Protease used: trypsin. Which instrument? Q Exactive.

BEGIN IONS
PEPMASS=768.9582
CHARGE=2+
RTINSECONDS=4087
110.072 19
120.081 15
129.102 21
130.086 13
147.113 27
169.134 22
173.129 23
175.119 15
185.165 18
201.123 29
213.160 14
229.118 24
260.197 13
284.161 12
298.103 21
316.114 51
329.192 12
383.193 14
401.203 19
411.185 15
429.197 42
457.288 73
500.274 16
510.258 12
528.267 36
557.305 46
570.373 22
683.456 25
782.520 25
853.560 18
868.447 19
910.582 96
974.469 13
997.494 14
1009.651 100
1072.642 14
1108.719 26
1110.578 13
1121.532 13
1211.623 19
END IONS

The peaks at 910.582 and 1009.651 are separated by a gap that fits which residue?
A difference of 99.069 is observed; it matches valine (V), residue mass 99.068.

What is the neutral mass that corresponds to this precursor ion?
1535.902 Da = 2 × (m/z − 1.00728).

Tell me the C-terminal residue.
Lysine (K)

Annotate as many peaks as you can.
y1 +K = 147.113 | y4 +PGR = 457.288 | y5 +I = 570.373 | y6 +L = 683.456 | y7 +V = 782.520 | y8 +A = 853.560 | y9 +G = 910.582 | y10 +V = 1009.651 | y11 +V = 1108.719 | b3 +EAD = 316.114 | b4 +L = 429.197 | b5 +V = 528.267 | y1-H2O = 129.102 | y1-NH3 = 130.086 | b3-H2O = 298.103 | b4-H2O = 411.185 | b5-H2O = 510.258 | a4 = 401.203 | a5 = 500.274 | LV-CO internal = 185.165 | DL-CO internal = 201.123 | LV internal = 213.160 | DL internal = 229.118

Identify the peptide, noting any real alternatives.
EADLVVGAVLIPGRK (secure, 99%)

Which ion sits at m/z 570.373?
m/z 570.373 = y5; the last 5 residues (IPGRK), charge 1+.

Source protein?
Alanine dehydrogenase (ald, Q1D4V2), residues 232 to 246.

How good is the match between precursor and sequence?
Error in ppm: -1.1 (calculated m/z 768.9590).

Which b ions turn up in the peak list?
b3, b4 and b5.